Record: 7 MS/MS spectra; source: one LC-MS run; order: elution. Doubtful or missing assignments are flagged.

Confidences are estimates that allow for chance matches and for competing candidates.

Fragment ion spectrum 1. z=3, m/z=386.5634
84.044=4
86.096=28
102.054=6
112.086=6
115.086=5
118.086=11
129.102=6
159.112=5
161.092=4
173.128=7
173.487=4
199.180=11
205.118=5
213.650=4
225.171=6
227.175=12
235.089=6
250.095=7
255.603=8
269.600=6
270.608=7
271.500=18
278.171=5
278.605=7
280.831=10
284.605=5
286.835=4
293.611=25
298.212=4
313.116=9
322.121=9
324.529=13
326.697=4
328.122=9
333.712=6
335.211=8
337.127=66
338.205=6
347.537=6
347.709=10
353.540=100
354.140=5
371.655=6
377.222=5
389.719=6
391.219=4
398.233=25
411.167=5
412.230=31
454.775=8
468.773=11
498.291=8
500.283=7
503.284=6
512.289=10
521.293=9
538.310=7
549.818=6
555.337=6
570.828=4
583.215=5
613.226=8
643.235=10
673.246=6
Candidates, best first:
- RLRERELSV, fairly high
Annotation:
84.044	Imm-E-H2O
86.096	Imm-L/I
102.054	Imm-E
112.086	Imm-R-NH3
118.086	y1
205.118	y2
213.650	b3++
278.171	b4++
347.709	b5-NH3++
412.230	b6-NH3++
468.773	b7-NH3++
512.289	b8-NH3++
538.310	b4-NH3
555.337	b4

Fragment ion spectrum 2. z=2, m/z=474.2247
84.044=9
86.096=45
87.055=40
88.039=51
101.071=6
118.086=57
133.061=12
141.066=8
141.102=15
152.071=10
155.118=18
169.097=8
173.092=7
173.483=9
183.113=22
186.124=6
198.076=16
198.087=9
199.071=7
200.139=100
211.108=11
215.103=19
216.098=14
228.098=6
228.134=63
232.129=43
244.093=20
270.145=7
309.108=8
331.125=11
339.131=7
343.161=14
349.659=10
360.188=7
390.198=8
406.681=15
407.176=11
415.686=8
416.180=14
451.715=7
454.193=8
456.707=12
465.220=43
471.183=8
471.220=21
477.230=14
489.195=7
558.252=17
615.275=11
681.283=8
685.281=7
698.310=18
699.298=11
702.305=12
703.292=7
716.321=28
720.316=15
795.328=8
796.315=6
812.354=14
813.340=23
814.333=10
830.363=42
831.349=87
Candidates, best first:
- NLDQSGTNV, high
Annotation:
84.044	Imm-Q-NH3
86.096	Imm-L/I
87.055	a1
88.039	Imm-D
101.071	Imm-Q
118.086	y1
198.087	internal QS-H2O
200.139	a2
211.108	b2-NH3
215.103	y2-NH3
216.098	internal QS
228.134	b2
232.129	y2
244.093	internal DQ
331.125	internal DQS
343.161	b3
390.198	y4
454.193	b4-NH3
465.220	precursor-H2O++
471.220	b4
477.230	y5
558.252	b5
615.275	b6
698.310	b7-H2O
699.298	b7-NH3
702.305	y7-H2O
703.292	y7-NH3
716.321	b7
720.316	y7
812.354	b8-H2O
813.340	b8-NH3
830.363	b8

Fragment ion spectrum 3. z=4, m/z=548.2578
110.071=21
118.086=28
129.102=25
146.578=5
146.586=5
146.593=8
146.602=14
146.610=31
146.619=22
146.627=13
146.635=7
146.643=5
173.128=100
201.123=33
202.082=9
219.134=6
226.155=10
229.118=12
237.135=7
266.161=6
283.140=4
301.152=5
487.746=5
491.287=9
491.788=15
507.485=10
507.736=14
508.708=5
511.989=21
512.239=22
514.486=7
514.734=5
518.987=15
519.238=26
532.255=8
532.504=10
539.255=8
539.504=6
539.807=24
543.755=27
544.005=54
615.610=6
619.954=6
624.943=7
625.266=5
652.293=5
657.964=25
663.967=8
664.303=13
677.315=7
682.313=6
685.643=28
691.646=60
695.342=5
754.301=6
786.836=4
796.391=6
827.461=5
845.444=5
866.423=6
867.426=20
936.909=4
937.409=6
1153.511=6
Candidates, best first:
- SLNSVVHKEDDEPKM[Oxidation]MDTV, very low
- SLNSVVHKEDDEPKMM[Oxidation]DTV, very low
Annotation under the best match:
110.071	Imm-H
118.086	y1
173.128	a2
201.123	b2
202.082	internal NS
219.134	y2
226.155	internal PK
237.135	internal VH
266.161	internal HK
283.140	internal NSV-H2O
301.152	internal NSV
532.255	precursor-CH4SO++++
532.504	precursor-CH4SO++++ isotope
543.755	precursor-H2O++++
544.005	precursor-NH3++++
657.964	b17+++
663.967	y17+++
664.303	y17+++ isotope
677.315	b12++
691.646	b18+++
786.836	y13-H2O++

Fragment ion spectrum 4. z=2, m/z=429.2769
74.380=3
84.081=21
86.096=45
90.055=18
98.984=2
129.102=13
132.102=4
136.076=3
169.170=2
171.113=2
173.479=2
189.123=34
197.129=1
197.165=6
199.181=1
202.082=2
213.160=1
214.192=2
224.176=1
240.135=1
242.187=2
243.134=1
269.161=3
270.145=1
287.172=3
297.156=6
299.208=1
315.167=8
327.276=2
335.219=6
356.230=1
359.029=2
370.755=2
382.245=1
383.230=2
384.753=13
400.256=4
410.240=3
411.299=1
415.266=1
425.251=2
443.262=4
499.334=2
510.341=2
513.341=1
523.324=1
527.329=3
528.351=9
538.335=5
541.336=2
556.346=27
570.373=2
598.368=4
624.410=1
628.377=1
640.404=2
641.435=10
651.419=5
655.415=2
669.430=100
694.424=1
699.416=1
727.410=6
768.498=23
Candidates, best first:
- KLGGSLIVA, high
Annotation:
84.081	Imm-K-NH3
86.096	Imm-L/I
90.055	y1
171.113	y2-H2O
189.123	y2
202.082	internal GGS
213.160	internal IV
214.192	a2
224.176	b2-H2O
242.187	b2
299.208	b3
315.167	internal LGGS
335.219	b7++
356.230	b4
384.753	b8++
415.266	a5
425.251	b5-H2O
443.262	b5
528.351	a6
538.335	b6-H2O
541.336	y6-H2O
556.346	b6
641.435	a7
651.419	b7-H2O
669.430	b7
768.498	b8

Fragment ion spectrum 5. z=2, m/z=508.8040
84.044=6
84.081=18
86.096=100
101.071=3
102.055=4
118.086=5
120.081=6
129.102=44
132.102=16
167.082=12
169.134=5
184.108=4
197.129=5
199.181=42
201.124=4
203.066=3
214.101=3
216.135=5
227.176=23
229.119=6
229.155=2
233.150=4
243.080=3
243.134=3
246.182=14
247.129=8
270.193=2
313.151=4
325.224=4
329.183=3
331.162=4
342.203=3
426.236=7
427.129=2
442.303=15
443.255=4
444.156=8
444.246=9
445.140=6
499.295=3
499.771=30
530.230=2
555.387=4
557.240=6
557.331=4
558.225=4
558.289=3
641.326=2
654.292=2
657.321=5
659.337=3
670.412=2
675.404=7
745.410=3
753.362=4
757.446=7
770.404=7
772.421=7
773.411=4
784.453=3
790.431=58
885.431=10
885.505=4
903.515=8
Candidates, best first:
- LLDSKINTL, high
Annotation:
84.081	Imm-K-NH3
86.096	Imm-L/I
132.102	y1
199.181	a2
201.124	internal LD-CO
203.066	internal DS
216.135	internal SK
227.176	b2
229.119	internal LD
233.150	y2
313.151	internal DSK-H2O
329.183	y3-H2O
331.162	internal DSK
342.203	b3
443.255	b8++
444.246	internal LDSK
557.331	b5
670.412	b6
675.404	y6
772.421	y7-H2O
773.411	y7-NH3
784.453	b7
790.431	y7
885.505	b8
903.515	y8

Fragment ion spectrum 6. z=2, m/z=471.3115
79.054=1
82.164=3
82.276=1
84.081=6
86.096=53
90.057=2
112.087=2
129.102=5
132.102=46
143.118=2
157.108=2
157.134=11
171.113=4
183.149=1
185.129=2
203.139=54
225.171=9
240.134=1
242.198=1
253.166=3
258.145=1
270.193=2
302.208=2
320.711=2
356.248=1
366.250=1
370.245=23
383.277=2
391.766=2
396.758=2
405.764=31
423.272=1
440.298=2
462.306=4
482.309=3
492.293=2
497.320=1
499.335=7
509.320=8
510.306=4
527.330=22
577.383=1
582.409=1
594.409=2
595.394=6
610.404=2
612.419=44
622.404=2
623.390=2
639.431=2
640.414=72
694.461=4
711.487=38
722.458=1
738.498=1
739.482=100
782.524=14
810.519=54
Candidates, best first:
- RILGSLVAI, high
Annotation:
86.096	Imm-L/I
112.087	Imm-R-NH3
132.102	y1
143.118	internal LG-CO
171.113	internal LG
185.129	y2-H2O
203.139	y2
240.134	internal LGS-H2O
242.198	a2
253.166	b2-NH3
258.145	internal LGS
270.193	b2
302.208	y3
320.711	b6++
366.250	b3-NH3
370.245	b7++
383.277	b3
396.758	b8-H2O++
405.764	b8++
423.272	b4-NH3
440.298	b4
462.306	precursor-H2O++
499.335	a5
509.320	b5-H2O
510.306	b5-NH3
527.330	b5
612.419	a6
622.404	b6-H2O
623.390	b6-NH3
640.414	b6
711.487	a7
722.458	b7-NH3
739.482	b7
782.524	a8
810.519	b8

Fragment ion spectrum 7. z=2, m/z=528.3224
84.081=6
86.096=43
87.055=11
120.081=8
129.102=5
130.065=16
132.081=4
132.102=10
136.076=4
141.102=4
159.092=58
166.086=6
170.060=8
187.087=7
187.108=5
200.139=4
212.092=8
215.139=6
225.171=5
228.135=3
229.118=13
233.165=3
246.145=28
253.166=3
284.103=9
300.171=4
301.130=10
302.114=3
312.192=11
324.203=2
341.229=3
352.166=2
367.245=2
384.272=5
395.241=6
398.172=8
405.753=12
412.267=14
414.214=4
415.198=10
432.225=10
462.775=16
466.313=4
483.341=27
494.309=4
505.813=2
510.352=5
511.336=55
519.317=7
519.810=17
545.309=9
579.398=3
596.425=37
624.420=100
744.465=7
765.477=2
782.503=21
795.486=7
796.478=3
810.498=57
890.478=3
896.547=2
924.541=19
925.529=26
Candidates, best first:
- RLAAVLWNL, high
Annotation:
86.096	Imm-L/I
87.055	Imm-N
132.102	y1
159.092	Imm-W
228.135	y2-H2O
229.118	y2-NH3
246.145	y2
253.166	b2-NH3
300.171	internal LW
301.130	internal WN
324.203	b3-NH3
341.229	b3
384.272	a4
395.241	b4-NH3
405.753	b7++
412.267	b4
414.214	y3-H2O
415.198	y3-NH3
432.225	y3
462.775	b8++
483.341	a5
494.309	b5-NH3
511.336	b5
519.317	precursor-H2O++
519.810	precursor-NH3++
545.309	y4
596.425	a6
624.420	b6
782.503	a7
810.498	b7
896.547	a8
924.541	b8

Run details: The sample analysed here came from Homo sapiens. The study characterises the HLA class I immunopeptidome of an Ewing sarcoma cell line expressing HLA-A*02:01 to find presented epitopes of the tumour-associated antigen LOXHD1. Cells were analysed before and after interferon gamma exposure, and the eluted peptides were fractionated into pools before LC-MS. Recorded for this sample: run type: fraction series; strain: SK-N-MC expressing HLA-A*02:01; material: cells; health: Ewing sarcoma; treatment: interferon gamma; dose: 100 IU/mL; time: 24 h; extract: HLA class I peptides (bb7.2 immunoprecipitation); fraction: 9. Measurement was carried out with no protease digestion. Acquired on Orbitrap Fusion with HCD.